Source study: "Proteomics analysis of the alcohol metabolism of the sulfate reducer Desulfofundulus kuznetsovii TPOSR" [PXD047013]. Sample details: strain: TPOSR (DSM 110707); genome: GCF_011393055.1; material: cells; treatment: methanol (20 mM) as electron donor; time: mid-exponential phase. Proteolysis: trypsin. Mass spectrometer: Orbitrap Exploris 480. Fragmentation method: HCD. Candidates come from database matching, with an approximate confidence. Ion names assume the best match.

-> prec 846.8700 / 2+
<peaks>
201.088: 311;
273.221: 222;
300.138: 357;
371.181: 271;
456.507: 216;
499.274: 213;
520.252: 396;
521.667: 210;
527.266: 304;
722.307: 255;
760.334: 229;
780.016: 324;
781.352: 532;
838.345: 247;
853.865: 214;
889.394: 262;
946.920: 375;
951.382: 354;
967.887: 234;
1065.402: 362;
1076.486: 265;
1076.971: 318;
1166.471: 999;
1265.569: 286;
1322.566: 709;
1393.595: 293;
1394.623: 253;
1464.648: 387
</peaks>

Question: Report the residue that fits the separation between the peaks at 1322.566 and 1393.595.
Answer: Measured gap 71.029 versus residue mass 71.037: a match to alanine (A).

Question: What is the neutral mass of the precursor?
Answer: It is 1691.725 Da, since (m/z − 1.00728) × 2 gives that value.

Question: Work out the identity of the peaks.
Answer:
520.252	y5+
722.307	y7+ +SD
951.382	y9+ +ND
1065.402	y10+ +N
1166.471	y11+ +T
1322.566	y13+ +GV
1393.595	y14+ +A
1464.648	y15+ +A
781.352	y16++ +P
300.138	b3+ +MPA
371.181	b4+ +A
527.266	b6+ +GV
499.274	a6+
838.345	precursor-NH3++

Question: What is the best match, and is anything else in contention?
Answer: {"MPAAGVTNNDSDGNSSR": "99%"}

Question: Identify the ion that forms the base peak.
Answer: The ion observed at m/z 1166.471 is y11+. It represents the last 11 residues (TNNDSDGNSSR), charge 1+.

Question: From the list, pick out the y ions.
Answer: y5, y7, y9, y10, y11, y13, y14, y15 and y16.